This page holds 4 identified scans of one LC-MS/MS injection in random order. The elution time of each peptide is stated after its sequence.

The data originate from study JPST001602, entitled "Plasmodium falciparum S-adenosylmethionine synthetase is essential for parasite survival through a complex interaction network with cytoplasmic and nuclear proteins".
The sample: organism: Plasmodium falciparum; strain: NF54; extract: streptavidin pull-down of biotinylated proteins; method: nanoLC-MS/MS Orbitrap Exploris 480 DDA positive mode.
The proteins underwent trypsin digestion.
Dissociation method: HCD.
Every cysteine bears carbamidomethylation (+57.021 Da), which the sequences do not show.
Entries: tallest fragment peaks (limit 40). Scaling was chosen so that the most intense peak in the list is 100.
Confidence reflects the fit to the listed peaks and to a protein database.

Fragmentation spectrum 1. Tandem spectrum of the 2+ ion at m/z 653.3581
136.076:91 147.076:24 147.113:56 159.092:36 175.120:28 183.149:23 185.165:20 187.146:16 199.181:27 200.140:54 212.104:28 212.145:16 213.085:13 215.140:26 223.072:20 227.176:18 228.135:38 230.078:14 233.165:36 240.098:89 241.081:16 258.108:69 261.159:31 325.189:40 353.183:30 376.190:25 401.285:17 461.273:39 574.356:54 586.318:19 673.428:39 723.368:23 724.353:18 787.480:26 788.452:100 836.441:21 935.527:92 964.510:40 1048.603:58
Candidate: EQLFDVLNSLK 99%
Marked peaks:
ion	m/z
y1	147.113
int LN-CO	200.140
int LN	228.135
int LF-CO	233.165
b2-H2O	240.098
b2-NH3	241.081
b2	258.108
int LF	261.159
b3-H2O	353.183
int LFD	376.190
y4	461.273
y5	574.356
y6	673.428
y7	788.452
y8	935.527
y9	1048.603
RT: 39.9 min

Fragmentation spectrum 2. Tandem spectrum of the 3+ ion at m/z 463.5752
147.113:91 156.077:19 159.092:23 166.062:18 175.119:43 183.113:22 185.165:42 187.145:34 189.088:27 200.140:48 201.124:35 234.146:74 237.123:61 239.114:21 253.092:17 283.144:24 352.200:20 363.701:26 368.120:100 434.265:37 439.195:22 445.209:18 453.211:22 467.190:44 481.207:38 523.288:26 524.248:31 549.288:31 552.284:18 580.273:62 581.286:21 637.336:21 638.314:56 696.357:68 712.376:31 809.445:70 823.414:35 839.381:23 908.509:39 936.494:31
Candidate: IDDHVIFDSLSK 99%
Marked peaks:
ion	m/z
y1	147.113
a2	201.124
y2	234.146
int DH	253.092
int DDH	368.120
y4	434.265
a4	453.211
int DDHV	467.190
b4	481.207
y9++	523.288
y5	549.288
b5	580.273
y11++	638.314
y6	696.357
y7	809.445
y8	908.509
RT: 30.6 min

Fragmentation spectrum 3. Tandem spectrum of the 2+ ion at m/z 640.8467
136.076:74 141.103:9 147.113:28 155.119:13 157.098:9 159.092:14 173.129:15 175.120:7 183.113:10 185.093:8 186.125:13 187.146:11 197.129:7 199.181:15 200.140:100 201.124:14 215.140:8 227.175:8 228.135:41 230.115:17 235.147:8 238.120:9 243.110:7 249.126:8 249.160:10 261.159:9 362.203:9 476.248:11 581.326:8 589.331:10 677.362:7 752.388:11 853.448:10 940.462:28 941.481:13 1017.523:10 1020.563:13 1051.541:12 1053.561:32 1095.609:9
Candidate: NIISTYLNSQK 99%
Marked peaks:
ion	m/z
immonium Y	136.076
y1	147.113
int IS-CO	173.129
int IS-H2O	183.113
int II-CO	199.181
a2	200.140
int IS	201.124
int II	227.175
b2	228.135
y3	362.203
y4	476.248
y5	589.331
y6	752.388
y7	853.448
y9	1053.561
RT: 29.6 min

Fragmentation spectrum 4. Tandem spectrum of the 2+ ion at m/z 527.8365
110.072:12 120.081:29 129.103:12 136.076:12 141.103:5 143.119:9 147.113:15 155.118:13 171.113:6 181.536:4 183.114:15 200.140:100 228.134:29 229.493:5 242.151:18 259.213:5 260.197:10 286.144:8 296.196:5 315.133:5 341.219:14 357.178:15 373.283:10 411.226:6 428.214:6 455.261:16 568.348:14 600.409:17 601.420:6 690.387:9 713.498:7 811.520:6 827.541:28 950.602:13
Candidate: NINILNILK 98%
Marked peaks:
ion	m/z
y1-H2O	129.103
y1	147.113
a2	200.140
b2	228.134
y2	260.197
int INI	341.219
y3	373.283
b4	455.261
b5	568.348
y5	600.409
y6	713.498
y7	827.541
RT: 40.6 min